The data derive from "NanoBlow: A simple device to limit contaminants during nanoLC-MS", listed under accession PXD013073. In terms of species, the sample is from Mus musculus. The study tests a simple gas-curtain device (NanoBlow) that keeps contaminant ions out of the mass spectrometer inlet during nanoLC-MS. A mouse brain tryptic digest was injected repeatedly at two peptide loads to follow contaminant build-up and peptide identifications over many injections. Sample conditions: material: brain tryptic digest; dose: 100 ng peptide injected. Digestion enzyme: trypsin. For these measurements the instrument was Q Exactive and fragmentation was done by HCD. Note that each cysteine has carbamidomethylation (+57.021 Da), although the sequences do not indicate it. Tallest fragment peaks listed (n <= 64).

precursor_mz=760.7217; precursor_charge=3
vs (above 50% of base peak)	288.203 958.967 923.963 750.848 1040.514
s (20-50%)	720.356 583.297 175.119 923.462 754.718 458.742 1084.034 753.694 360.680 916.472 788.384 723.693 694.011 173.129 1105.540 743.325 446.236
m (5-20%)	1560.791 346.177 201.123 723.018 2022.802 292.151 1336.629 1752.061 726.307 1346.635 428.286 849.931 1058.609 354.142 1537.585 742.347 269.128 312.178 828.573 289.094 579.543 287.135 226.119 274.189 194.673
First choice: LSYAGGRPPSYAGSPVHHAAER
Confidence: 90%
Modified residues: none
Chemical formula: C100H150N32O30
Bonds covered: 10 of 21
Organism: Mus musculus
Precursor neutral mass: 2279.143 Da
Order not fixed by the main ion series: G5-R7, P8-S14, P15-V16, A19-E21
Assignments: y1 175.119, y4 446.236, y5 583.297, y5(2+) 292.151, y6 720.356, y6(2+) 360.680, y8 916.472, y8(2+) 458.742, y15(2+) 788.384, y18(2+) 923.462, y19(2+) 958.967, y20(2+) 1040.514, y20(3+) 694.011, y21(2+) 1084.034, y21(3+) 723.018, b2 201.123, b16 1560.791, y2-17 287.135, b3-18 346.177, b14-18 1346.635, a2 173.129, p-18(3+) 754.718, y18(2+) M+1 923.963